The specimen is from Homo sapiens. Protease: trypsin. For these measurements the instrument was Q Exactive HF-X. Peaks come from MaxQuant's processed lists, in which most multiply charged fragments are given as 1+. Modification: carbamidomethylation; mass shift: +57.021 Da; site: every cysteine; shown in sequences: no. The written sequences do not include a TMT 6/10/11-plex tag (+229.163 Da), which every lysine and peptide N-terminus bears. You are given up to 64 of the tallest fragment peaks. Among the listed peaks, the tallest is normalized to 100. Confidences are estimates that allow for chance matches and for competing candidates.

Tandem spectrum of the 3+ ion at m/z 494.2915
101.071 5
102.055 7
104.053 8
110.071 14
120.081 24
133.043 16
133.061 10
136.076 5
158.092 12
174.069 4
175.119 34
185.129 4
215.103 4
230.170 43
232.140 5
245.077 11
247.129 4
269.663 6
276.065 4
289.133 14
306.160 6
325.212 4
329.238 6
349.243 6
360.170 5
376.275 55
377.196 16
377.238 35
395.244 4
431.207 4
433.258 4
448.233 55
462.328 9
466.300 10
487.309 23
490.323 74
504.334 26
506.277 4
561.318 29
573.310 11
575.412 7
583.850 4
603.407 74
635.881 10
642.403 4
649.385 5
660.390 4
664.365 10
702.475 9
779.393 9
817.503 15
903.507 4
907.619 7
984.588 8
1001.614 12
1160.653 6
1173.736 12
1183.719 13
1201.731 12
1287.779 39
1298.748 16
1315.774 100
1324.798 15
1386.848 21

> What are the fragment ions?
376.275 y1, 504.334 y2, 664.365 y3, 779.393 y4, 377.238 b1, 490.323 b2, 603.407 b3, 702.475 b4, 817.503 b5, 487.309 y2-NH3, 349.243 a1, 462.328 a2, 575.412 a3, 101.071 Q immonium, 120.081 F immonium, 133.043 C(cam) immonium, 230.170 tag ion

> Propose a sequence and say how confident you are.
FLLVDCQK
Posterior probability: 99%

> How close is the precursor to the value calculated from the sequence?
We calculate m/z 494.2914, so the error is +0.1 ppm.

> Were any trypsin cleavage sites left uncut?
No.

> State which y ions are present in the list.
y1, y2, y3 and y4.